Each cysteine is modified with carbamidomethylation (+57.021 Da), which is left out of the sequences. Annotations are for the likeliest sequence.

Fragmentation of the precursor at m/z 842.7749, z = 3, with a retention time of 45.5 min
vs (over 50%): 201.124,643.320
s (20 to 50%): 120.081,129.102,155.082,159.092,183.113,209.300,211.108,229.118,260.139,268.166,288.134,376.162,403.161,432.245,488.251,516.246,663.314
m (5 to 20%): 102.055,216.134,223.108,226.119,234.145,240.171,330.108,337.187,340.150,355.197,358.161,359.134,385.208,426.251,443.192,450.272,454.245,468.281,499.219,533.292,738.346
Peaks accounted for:
a1	102.06
y1-H2O	129.10
a2	201.12
b2-H2O	211.11
y2-H2O	216.13
b2	229.12
y2	234.15
b3-H2O	340.15
b3	358.16
y4	432.25
y5	533.29
What it could be:
#1 EVEVLDSKPQWIEGVGNLTPTSK [60%]
Neutral mass: 2525.303 Da

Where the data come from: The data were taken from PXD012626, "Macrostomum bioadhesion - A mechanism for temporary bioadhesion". Organism(s): Macrostomum lignano. The sample: strain: DV1. Digest: trypsin. Mass spectrometer Q Exactive, fragmentation HCD.